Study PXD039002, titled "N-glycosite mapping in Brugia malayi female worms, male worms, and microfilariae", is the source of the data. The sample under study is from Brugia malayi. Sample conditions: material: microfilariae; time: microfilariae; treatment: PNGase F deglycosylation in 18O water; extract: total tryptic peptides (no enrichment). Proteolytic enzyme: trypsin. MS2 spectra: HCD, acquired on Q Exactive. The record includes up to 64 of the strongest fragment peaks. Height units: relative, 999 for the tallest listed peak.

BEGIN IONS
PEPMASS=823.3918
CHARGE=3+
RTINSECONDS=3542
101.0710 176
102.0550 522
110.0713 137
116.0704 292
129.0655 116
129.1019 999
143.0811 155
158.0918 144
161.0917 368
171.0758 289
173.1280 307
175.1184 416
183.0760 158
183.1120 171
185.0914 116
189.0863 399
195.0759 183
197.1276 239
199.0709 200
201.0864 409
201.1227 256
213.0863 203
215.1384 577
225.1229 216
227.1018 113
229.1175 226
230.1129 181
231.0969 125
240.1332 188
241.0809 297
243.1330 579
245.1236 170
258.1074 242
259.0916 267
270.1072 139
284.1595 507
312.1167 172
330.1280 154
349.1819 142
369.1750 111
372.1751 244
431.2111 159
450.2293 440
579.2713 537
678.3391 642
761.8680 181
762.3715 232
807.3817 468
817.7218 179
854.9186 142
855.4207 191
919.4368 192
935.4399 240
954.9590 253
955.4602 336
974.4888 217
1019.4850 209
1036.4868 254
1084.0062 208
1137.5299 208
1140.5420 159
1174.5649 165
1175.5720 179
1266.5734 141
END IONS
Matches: {"TSLEEAESVKQETTQEVETSSR": "almost certain"}
Modifications: none; Molecular formula: C99H166N28O45; Mass error: -1.1 ppm; Share of listed intensity explained: 79%; Backbone bonds with an ion: 17 of 21; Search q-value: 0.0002; Protein: Bm7169, isoform g; Bm7169, isoform h (Bm7169, A0A4E9FUD2); Protein positions: 1084-1105
Ions assigned: 678.3391 y6, 243.1330 internal-LE, 215.1384 internal-LE-CO, 579.2713 y5, 102.0550 E immonium, 284.1595 b3-H2O, 807.3817 y7, 450.2293 y4, 175.1184 y1, 201.0864 internal-EA, 189.0863 b2, 161.0917 a2, 955.4602 y17²⁺ iso1, 173.1280 internal-SL-CO, 241.0809 internal-EE-H2O, 171.0758 b2-H2O, 259.0916 internal-EE, 201.1227 internal-SL, 1036.4868 y9, 954.9590 y17²⁺, 372.1751 internal-LEE, 258.1074 internal-QE, 935.4399 y8, 762.3715 y13²⁺ iso1, 229.1175 internal-EV, 225.1229 internal-LE-H2O, 1019.4850 y18²⁺, 1084.0062 y19²⁺, 1137.5299 y10, 213.0863 internal-ET-H2O, 919.4368 y16²⁺, 855.4207 y15²⁺ iso1, 230.1129 internal-TQ, 761.8680 y13²⁺, 817.7218 p-NH3³⁺, 101.0710 Q immonium, 312.1167 internal-EEA-H2O, 183.1120 internal-SL-H2O, 245.1236 y2-NH3, 431.2111 b4, 1140.5420 y20²⁺, 183.0760 internal-EA-H2O, 330.1280 internal-EEA, 158.0918 y1-NH3, 349.1819 y3, 854.9186 y15²⁺, 1266.5734 y11, 231.0969 internal-ET